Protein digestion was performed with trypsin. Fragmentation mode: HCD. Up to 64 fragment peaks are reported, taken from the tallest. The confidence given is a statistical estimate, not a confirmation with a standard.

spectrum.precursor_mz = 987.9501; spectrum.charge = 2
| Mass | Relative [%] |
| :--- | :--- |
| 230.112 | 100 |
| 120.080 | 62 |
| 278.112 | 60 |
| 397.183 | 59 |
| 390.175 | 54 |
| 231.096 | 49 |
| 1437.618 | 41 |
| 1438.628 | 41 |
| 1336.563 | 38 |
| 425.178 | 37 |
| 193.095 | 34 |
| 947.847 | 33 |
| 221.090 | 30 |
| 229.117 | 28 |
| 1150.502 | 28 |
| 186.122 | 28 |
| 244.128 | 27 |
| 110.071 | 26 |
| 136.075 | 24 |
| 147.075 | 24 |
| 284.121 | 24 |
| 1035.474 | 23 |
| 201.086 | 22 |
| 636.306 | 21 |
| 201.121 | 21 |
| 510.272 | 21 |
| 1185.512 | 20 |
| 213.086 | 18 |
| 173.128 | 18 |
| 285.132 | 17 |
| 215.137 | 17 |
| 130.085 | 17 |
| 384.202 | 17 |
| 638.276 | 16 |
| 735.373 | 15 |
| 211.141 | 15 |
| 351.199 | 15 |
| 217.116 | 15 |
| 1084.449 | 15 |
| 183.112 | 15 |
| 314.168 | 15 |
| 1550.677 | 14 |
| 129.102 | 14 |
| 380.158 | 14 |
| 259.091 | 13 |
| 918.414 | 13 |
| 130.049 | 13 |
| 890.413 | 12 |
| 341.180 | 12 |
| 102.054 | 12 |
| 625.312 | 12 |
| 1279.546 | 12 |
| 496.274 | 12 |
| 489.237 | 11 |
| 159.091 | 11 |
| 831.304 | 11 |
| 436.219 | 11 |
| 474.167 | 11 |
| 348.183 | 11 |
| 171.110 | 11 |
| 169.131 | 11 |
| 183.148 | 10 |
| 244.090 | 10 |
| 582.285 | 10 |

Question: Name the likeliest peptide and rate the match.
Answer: GYGFITGEDGQDVFVHFS (0.99)

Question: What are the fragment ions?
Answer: 102.054: E immonium, 110.071: H immonium, 120.080: F immonium, 136.075: Y immonium, 193.095: a2, 221.090: b2, 278.112: b3, 390.175: y3, 397.183: a4, 425.178: b4, 489.237: y4, 636.306: y5, 735.373: y6, 1035.474: y9, 1150.502: y10, 1279.546: y11, 1336.563: y12, 1437.618: y13, 1438.628: y13 isotope, 1550.677: y14

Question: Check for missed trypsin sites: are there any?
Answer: Zero.

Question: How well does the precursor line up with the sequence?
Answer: theoretical_mz=987.9471; error=+3.1 ppm.

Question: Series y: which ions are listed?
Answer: y3, y4, y5, y6, y9, y10, y11, y12, y13 and y14.